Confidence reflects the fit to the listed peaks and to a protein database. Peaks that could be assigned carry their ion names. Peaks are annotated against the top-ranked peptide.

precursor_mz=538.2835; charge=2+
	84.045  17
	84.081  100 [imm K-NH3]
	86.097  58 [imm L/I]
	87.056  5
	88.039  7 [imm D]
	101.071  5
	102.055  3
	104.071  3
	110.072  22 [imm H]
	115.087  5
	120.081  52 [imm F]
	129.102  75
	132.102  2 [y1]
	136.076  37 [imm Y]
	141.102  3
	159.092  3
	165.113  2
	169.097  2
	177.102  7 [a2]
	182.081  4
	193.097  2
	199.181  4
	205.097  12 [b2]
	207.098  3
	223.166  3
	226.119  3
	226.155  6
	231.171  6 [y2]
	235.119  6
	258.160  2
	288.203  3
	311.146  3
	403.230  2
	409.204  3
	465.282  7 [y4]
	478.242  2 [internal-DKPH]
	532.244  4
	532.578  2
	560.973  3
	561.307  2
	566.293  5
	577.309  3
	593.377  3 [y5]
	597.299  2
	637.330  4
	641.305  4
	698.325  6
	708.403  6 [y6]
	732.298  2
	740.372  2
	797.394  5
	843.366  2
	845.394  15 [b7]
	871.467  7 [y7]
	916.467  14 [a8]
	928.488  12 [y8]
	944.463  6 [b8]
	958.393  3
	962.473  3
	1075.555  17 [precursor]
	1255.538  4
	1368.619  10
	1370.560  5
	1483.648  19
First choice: FGYDKPHVL
ID confidence: 0.99
Other possibilities: n/a
Modified residues: none | Calculated monoisotopic mass: 1074.5498 Da | Precursor mass error: +2.4 ppm | Matched intensity: 60% | Bonds covered: 7 of 8 | Protein: Interferon gamma receptor 1 (IFNGR1, P15260) | Location: 455-463 | Residues whose order the peaks leave open: P6-H7

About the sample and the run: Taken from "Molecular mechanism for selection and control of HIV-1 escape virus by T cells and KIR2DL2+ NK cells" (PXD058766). Species in the dataset: Homo sapiens and Human immunodeficiency virus 1. Recorded for this sample: strain: CD4.221-C*12:02; material: B lymphoblastoid cells; treatment: HIV-1 NL4-3 PolV472A infection; genotype: virus Pol V472A mutant; time: 3 days post infection; extract: HLA class I peptides (W6/32 immunoprecipitation); fraction: even fraction pool. Prep note: protease digestion skipped. MS instrument: Q Exactive HF.